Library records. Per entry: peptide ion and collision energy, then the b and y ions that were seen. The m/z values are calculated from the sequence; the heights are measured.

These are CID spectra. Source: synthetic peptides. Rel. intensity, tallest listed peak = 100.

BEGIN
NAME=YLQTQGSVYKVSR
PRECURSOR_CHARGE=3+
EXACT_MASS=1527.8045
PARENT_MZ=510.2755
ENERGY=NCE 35
'175.1190': 3 "y1"
'181.1133': 1 "y3^2+"
'245.1608': 3 "y4^2+"
'262.1510': 6 "y2"
'277.1547': 18 "b2"
'361.2194': 2 "y3"
'376.2267': 2 "y6^2+"
'405.2133': 11 "b3"
'419.7427': 2 "y7^2+"
'448.2534': 12 "y8^2+"
'489.3144': 8 "y4"
'506.2609': 1 "b4"
'562.8066': 37 "y10^2+"
'626.8359': 100 "y11^2+"
'634.3195': 3 "b5"
'634.3377': 3 "b11^2+"
'652.3777': 1 "y5"
'683.3779': 8 "y12^2+"
'691.3409': 3 "b6"
'751.4461': 1 "y6"
'778.3730': 2 "b7"
'838.4781': 1 "y7"
'877.4414': 1 "b8"
'895.4996': 1 "y8"
'1040.5048': 1 "b9"
END

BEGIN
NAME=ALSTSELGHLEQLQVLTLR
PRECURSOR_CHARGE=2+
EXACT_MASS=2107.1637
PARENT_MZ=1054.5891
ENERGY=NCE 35
'373.2082': 1 "b4"
'389.2507': 13 "y3"
'460.2402': 1 "b5"
'502.3347': 18 "y4"
'505.2693': 2 "b10^2+"
'550.3271': 3 "y9^2+"
'589.2828': 5 "b6"
'601.4032': 14 "y5"
'675.3986': 11 "y11^2+"
'690.3619': 1 "b13^2+"
'702.3668': 5 "b7"
'729.4617': 25 "y6"
'754.3912': 2 "b14^2+"
'759.3883': 4 "b8"
'760.4514': 13 "y13^2+"
'842.5458': 26 "y7"
'860.4674': 3 "b16^2+"
'868.4887': 28 "y15^2+"
'896.4472': 30 "b9"
'919.0125': 9 "y16^2+"
'962.5286': 38 "y17^2+"
'967.5333': 3 "b18^2+"
'970.6044': 45 "y8"
'1009.5313': 49 "b10"
'1019.0706': 7 "y18^2+"
'1099.6470': 75 "y9"
'1138.5739': 24 "b11"
'1212.7311': 70 "y10"
'1266.6324': 15 "b12"
'1349.7899': 57 "y11"
'1379.7166': 21 "b13"
'1406.8114': 100 "y12"
'1507.7751': 15 "b14"
'1519.8955': 25 "y13"
'1606.8435': 18 "b15"
'1648.9381': 5 "y14"
'1719.9276': 12 "b16"
'1735.9701': 4 "y15"
'1820.9752': 4 "b17"
'1837.0178': 1 "y16"
'1924.0498': 1 "y17"
'1934.0593': 7 "b18"
END

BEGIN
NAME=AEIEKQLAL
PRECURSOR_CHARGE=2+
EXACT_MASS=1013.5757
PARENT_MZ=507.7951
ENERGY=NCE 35
'201.0870': 22 "b2"
'203.1390': 19 "y2"
'286.1579': 2 "b5^2+"
'314.1711': 11 "b3"
'316.2231': 3 "y3"
'350.1872': 1 "b6^2+"
'351.2133': 1 "y6^2+"
'406.7292': 11 "b7^2+"
'407.7553': 52 "y7^2+"
'442.2478': 100 "b8^2+"
'443.2137': 56 "b4"
'444.2816': 7 "y4"
'472.2766': 1 "y8^2+"
'571.3086': 4 "b5"
'572.3766': 17 "y5"
'699.3672': 7 "b6"
'701.4192': 30 "y6"
'812.4512': 47 "b7"
'814.5033': 47 "y7"
'883.4883': 71 "b8"
'943.5459': 1 "y8"
END

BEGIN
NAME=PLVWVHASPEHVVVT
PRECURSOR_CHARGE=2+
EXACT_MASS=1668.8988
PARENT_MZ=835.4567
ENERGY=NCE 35
'310.2125': 2 "b3"
'318.2024': 1 "y3"
'402.2318': 1 "b7^2+"
'417.2708': 1 "y4"
'434.2322': 1 "y8^2+"
'494.2742': 1 "b9^2+"
'496.2918': 3 "b4"
'538.2802': 1 "y10^2+"
'554.3297': 1 "y5"
'595.3602': 4 "b5"
'627.3250': 14 "b11^2+"
'676.8591': 57 "b12^2+"
'680.8541': 1 "y12^2+"
'683.3723': 1 "y6"
'726.3933': 100 "b13^2+"
'730.3882': 2 "y13^2+"
'732.4191': 5 "b6"
'775.9276': 99 "b14^2+"
'780.4250': 5 "y7"
'786.9303': 1 "y14^2+"
'803.4563': 8 "b7"
'867.4570': 4 "y8"
'890.4883': 8 "b8"
'938.4942': 3 "y9"
'987.5411': 1 "b9"
'1075.5531': 7 "y10"
'1116.5836': 3 "b10"
'1174.6215': 2 "y11"
'1253.6426': 2 "b11"
'1352.7109': 2 "b12"
'1360.7008': 2 "y12"
'1451.7794': 1 "b13"
'1459.7692': 1 "y13"
'1550.8478': 1 "b14"
END

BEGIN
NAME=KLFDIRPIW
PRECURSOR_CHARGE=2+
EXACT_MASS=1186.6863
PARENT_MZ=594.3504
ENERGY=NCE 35
'205.0972': 3 "y1"
'242.1863': 8 "b2"
'286.1712': 1 "y4^2+"
'309.1865': 1 "b5^2+"
'318.1812': 1 "y2"
'342.7132': 1 "y5^2+"
'387.2371': 1 "b6^2+"
'389.2547': 4 "b3"
'400.2267': 1 "y6^2+"
'415.2340': 8 "y3"
'435.7634': 1 "b7^2+"
'473.7609': 1 "y7^2+"
'492.3055': 33 "b8^2+"
'504.2816': 51 "b4"
'530.3029': 1 "y8^2+"
'571.3351': 19 "y4"
'617.3657': 6 "b5"
'684.4191': 100 "y5"
'773.4669': 14 "b6"
'799.4461': 28 "y6"
'870.5196': 1 "b7"
'946.5145': 89 "y7"
'983.6036': 5 "b8"
'1059.5986': 56 "y8"
END

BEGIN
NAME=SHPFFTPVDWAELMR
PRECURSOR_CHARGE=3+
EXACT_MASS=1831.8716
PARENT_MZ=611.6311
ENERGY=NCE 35
'175.1190': 2 "y1"
'225.0982': 3 "b2"
'235.1133': 1 "b4^2+"
'306.1594': 27 "y2"
'310.1653': 1 "y5^2+"
'359.1714': 4 "b6^2+"
'403.2049': 21 "y6^2+"
'407.6978': 22 "b7^2+"
'419.2435': 31 "y3"
'457.2320': 28 "b8^2+"
'460.7184': 27 "y7^2+"
'469.2194': 1 "b4"
'510.2526': 1 "y8^2+"
'514.7454': 31 "b9^2+"
'548.2861': 84 "y4"
'558.7789': 67 "y9^2+"
'616.2878': 3 "b5"
'619.3232': 60 "y5"
'643.3036': 100 "b11^2+"
'682.8370': 1 "y11^2+"
'707.8250': 40 "b12^2+"
'717.3355': 34 "b6"
'756.3712': 3 "y12^2+"
'764.3670': 56 "b13^2+"
'804.8976': 6 "y13^2+"
'805.4025': 33 "y6"
'814.3882': 1 "b7"
'829.8872': 37 "b14^2+"
'873.4271': 1 "y14^2+"
'913.4567': 20 "b8"
'920.4294': 39 "y7"
'1019.4979': 3 "y8"
'1028.4836': 18 "b9"
'1116.5507': 3 "y9"
'1214.5629': 1 "b10"
'1217.5983': 1 "y10"
'1285.6000': 1 "b11"
'1414.6426': 1 "b12"
END

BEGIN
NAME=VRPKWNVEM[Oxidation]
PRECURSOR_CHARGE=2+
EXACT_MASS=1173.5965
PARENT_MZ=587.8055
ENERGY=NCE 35
'166.0532': 6 "y1"
'241.1659': 1 "b4^2+"
'256.1768': 94 "b2"
'295.0958': 27 "y2"
'334.2056': 1 "b5^2+"
'353.2296': 2 "b3"
'391.2270': 3 "b6^2+"
'394.1642': 12 "y3"
'411.6944': 1 "y6^2+"
'440.7612': 18 "b7^2+"
'460.2207': 3 "y7^2+"
'481.3245': 44 "b4"
'505.2825': 93 "b8^2+"
'508.2072': 15 "y4"
'538.2713': 18 "y8^2+"
'667.4039': 43 "b5"
'694.2865': 19 "y5"
'781.4468': 35 "b6"
'822.3815': 2 "y6"
'880.5152': 99 "b7"
'919.4342': 100 "y7"
'1009.5578': 66 "b8"
'1075.5353': 1 "y8"
END

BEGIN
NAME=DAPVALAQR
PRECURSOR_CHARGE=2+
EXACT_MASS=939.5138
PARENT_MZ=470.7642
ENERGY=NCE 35
'175.1190': 1 "y1"
'187.0713': 2 "b2"
'244.1530': 1 "y4^2+"
'284.1241': 1 "b3"
'303.1775': 4 "y2"
'329.2057': 1 "y6^2+"
'374.2146': 10 "y3"
'377.7321': 100 "y7^2+"
'383.1925': 4 "b4"
'413.2507': 1 "y8^2+"
'454.2296': 6 "b5"
'487.2987': 6 "y4"
'558.3358': 7 "y5"
'567.3137': 7 "b6"
'638.3508': 4 "b7"
'657.4042': 2 "y6"
'754.4570': 5 "y7"
'766.4094': 2 "b8"
'825.4941': 1 "y8"
END

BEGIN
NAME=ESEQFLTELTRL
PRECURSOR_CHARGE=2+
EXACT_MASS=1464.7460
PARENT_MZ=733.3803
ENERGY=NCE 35
'217.0819': 1 "b2"
'288.2030': 23 "y2"
'346.1245': 3 "b3"
'389.2507': 37 "y3"
'423.2582': 1 "y7^2+"
'474.1831': 5 "b4"
'502.3347': 57 "y4"
'560.8217': 5 "y9^2+"
'621.2515': 15 "b5"
'625.3430': 5 "y10^2+"
'631.3774': 44 "y5"
'667.8329': 100 "b11^2+"
'835.3832': 10 "b7"
'845.5091': 45 "y7"
'964.4258': 11 "b8"
'992.5775': 28 "y8"
'1077.5099': 14 "b9"
'1120.6361': 7 "y9"
'1178.5576': 11 "b10"
'1249.6787': 2 "y10"
'1334.6587': 1 "b11"
'1336.7107': 1 "y11"
END